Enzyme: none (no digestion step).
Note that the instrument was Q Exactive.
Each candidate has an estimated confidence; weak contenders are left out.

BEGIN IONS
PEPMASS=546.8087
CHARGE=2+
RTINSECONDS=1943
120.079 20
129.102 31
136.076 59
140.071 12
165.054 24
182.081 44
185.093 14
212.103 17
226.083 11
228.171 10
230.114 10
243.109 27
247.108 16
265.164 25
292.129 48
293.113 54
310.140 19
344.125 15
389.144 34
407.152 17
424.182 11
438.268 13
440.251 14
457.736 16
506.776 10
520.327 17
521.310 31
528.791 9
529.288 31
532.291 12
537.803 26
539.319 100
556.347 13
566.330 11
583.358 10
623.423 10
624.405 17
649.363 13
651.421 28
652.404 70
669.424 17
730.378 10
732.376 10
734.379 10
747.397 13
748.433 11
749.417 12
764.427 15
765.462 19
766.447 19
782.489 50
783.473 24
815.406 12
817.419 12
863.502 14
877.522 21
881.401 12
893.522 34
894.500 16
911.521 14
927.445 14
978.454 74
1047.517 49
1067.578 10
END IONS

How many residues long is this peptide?
Length: 9 residues.

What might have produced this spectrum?
QTVKVINQY - 99%

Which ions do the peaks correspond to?
Imm-Y = 136.076 | y1 = 182.081 | b2-H2O = 212.103 | internal VK = 228.171 | b2 = 230.114 | internal NQ = 243.109 | y2-H2O = 292.129 | y2-NH3 = 293.113 | y2 = 310.140 | y3-NH3 = 407.152 | y3 = 424.182 | b4-NH3 = 440.251 | precursor-H2O^2+ = 537.803 | b5-NH3 = 539.319 | b5 = 556.347 | b6-H2O = 651.421 | b6-NH3 = 652.404 | b6 = 669.424 | y6-NH3 = 747.397 | y6 = 764.427 | b7-H2O = 765.462 | b7-NH3 = 766.447 | b7 = 783.473 | y7 = 863.502 | b8-H2O = 893.522 | b8-NH3 = 894.500 | b8 = 911.521

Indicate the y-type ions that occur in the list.
y1, y2, y3, y6 and y7.

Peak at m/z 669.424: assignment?
That's b6 at m/z 669.424, in other words the first 6 residues (QTVKVI), charge 1+.

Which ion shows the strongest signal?
That's b5-NH3 at m/z 539.319, in other words the first 5 residues (QTVKV), charge 1+ after loss of ammonia.

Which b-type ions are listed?
b2, b5, b6, b7 and b8.